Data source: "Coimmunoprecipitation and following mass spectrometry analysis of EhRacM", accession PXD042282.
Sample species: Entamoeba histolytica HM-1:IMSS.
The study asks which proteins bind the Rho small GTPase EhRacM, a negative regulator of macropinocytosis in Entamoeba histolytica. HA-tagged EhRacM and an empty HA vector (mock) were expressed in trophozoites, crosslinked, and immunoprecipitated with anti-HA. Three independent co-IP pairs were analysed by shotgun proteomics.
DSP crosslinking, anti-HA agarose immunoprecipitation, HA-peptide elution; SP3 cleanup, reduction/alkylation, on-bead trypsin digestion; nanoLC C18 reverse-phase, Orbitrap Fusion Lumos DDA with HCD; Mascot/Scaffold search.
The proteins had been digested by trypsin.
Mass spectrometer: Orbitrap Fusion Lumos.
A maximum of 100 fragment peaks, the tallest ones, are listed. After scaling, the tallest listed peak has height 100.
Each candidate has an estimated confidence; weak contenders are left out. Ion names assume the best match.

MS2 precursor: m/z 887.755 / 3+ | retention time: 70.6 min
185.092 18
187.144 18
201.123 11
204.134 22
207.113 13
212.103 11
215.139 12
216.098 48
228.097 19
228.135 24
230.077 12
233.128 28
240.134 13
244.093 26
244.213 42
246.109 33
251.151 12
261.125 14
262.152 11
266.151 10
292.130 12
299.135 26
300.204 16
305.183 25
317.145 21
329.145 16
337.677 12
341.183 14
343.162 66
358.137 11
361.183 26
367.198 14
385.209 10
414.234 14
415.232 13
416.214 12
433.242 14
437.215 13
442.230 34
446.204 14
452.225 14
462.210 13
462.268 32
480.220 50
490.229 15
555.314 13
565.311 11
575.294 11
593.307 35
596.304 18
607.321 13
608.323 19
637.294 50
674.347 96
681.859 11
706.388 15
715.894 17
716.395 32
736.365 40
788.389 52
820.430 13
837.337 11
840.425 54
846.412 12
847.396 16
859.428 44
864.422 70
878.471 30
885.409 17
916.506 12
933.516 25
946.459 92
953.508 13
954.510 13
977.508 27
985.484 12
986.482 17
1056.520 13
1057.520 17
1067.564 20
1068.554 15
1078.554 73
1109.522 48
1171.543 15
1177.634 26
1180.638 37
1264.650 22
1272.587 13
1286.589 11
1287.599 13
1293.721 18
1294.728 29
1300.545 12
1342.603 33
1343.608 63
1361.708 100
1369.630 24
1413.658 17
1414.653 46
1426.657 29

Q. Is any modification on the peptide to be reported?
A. Modifications to report: none.

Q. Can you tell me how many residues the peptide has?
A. Residue count: 23.

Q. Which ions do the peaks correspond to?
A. 361.183 (y3), 490.229 (y4), 637.294 (y5), 736.365 (y6), 864.422 (y7), 977.508 (y8), 1078.554 (y9), 1264.650 (y11), 1361.708 (y12), 1287.599 (y22(2+)), 216.098 (b2), 317.145 (b3), 1300.545 (b11), 846.412 (y7-H2O), 847.396 (y7-NH3), 299.135 (b3-H2O), 446.204 (b4-H2O), 358.137 (int(QDN)), 385.209 (int(PSVT))

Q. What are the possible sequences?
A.
1. SQTFSTYQDNQPSVTIQVFEGER	near certain, 99%